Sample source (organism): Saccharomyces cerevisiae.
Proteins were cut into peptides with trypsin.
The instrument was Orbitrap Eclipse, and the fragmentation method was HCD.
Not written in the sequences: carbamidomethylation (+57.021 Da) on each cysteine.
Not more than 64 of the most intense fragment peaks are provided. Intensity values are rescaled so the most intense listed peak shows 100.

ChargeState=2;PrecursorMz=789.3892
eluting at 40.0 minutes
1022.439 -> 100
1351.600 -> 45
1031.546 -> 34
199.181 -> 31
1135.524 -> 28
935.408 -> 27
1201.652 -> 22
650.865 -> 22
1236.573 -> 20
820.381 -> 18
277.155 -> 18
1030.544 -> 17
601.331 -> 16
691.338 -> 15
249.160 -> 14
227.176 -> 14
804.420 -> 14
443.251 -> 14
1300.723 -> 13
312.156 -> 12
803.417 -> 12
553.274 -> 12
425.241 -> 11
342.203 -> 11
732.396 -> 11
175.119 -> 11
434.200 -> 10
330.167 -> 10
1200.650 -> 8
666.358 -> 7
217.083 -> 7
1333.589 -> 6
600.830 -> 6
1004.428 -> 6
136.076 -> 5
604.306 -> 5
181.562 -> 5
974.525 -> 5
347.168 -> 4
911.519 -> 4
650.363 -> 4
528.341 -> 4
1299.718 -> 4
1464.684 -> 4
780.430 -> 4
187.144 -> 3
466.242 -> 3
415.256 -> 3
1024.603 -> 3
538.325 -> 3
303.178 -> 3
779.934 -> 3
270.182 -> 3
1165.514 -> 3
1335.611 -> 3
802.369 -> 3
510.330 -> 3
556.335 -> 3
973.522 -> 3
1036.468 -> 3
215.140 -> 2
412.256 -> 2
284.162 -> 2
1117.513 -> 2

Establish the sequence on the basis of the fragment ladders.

For the precursor at m/z 789.3892 in charge state 2+, the neutral mass is 1576.764 Da.

y ladder (C-terminus first), start = water + proton (19.018):
y1 175.119: +156.101 = R
y3 347.168: +172.049 = a gap consistent with D + G
y4 434.200: +87.032 = S
y ion 604.306: +170.106 = a gap consistent with A + V, or G + L/I
y ion 691.338: +87.032 = S
y ion 820.381: +129.043 = E
y ion 935.408: +115.027 = D
y ion 1022.439: +87.031 = S
y ion 1135.524: +113.085 = L/I
y ion 1236.573: +101.049 = T
y ion 1351.600: +115.027 = D
y ion 1464.684: +113.084 = L/I
From the end of the y ladder to the whole peptide (MH+): 113.09 = L/I

Take a proton (1.007) as the start and read the b series from the N-terminus:
b2 227.176: +226.169 = maybe L/I + L/I
b3 342.203: +115.027 = D
b4 443.251: +101.048 = T
b5 556.335: +113.084 = L/I

These steps get as far as LLDTLSDES<gap 170.106>S<gap 172.049>R, leaving the gaps open. Leu and Ile weigh the same, so both are written L.

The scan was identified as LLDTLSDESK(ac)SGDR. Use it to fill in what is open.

K(ac) weighs 170.106, for the gap of 170.106.
GD weighs 172.048, for the gap of 172.049.
Its calculated mass is 1576.758 Da, and the precursor gives 1576.764.

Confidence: 0.99
Peak labels: y1+ at 175.119; int(TL-CO) at 187.144; a2+ at 199.181; int(TL) at 215.140; int(DT) at 217.083; b2+ at 227.176; int(LDT-H2O) at 312.156; int(LDT) at 330.167; b3+ at 342.203; y3+ at 347.168; a4+ at 415.256; b4-H2O+ at 425.241; y4+ at 434.200; b4+ at 443.251; a5+ at 528.341; b5-H2O+ at 538.325; b5+ at 556.335; y5+ at 604.306; y6+ at 691.338; y7-H2O+ at 802.369; y7+ at 820.381; y8+ at 935.408; y9-H2O+ at 1004.428; y9+ at 1022.439; y10-H2O+ at 1117.513; y10+ at 1135.524; y11+ at 1236.573; y12-H2O+ at 1333.589; y12+ at 1351.600; y13+ at 1464.684